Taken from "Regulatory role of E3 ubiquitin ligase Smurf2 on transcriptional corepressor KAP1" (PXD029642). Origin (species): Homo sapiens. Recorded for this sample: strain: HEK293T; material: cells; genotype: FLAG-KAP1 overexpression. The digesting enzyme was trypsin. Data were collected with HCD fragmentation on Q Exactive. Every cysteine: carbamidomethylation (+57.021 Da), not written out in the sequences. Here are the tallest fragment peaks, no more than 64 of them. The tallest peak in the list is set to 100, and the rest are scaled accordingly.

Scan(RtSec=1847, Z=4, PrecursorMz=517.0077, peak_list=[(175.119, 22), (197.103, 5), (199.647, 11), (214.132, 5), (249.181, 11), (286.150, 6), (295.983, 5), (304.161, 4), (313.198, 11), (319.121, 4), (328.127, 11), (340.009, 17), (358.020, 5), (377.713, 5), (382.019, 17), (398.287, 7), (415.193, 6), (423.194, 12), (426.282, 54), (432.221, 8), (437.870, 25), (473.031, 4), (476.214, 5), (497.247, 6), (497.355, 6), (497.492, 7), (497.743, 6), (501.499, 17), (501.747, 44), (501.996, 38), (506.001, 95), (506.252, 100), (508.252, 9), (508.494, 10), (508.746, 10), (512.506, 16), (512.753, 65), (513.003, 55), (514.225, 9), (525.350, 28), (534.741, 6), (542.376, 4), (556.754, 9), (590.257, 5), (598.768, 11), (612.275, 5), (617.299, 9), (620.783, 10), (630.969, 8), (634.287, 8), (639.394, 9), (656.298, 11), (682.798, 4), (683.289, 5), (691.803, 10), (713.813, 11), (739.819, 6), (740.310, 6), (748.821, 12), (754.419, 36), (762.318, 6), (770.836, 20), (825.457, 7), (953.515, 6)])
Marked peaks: 175.119 [y1 +R] | 304.161 [y2 +E] | 432.221 [y3 +Q] | 617.299 [y5 +GQ] | 556.754 [y9++] | 620.783 [y10++ +Q] | 656.298 [y11++ +A] | 437.870 [y11+++] | 713.813 [y12++ +D] | 476.214 [y12+++] | 770.836 [y13++ +N] | 514.225 [y13+++] | 214.132 [b2 +GR] | 313.198 [b3 +V] | 426.282 [b4 +L] | 525.350 [b5 +V] | 639.394 [b6 +N] | 754.419 [b7 +D] | 377.713 [b7++] | 825.457 [b8 +A] | 953.515 [b9 +Q] | 630.969 [b17+++] | 286.150 [y2-H2O] | 415.193 [y3-NH3] | 612.275 [y10-NH3++] | 762.318 [y13-NH3++] | 197.103 [b2-NH3] | 398.287 [a4] | 497.355 [a5] | 512.506 [prec-H2O++++] | 512.753 [prec-NH3++++] | 513.003 [prec-NH3++++ isotope]
Ranked matches:
- GRVLVNDAQKVTEGQQER with a calcium ion in place of two protons (+37.947 Da) (unlocalised) [very likely, 90%]
Observed mass: 2064.002 Da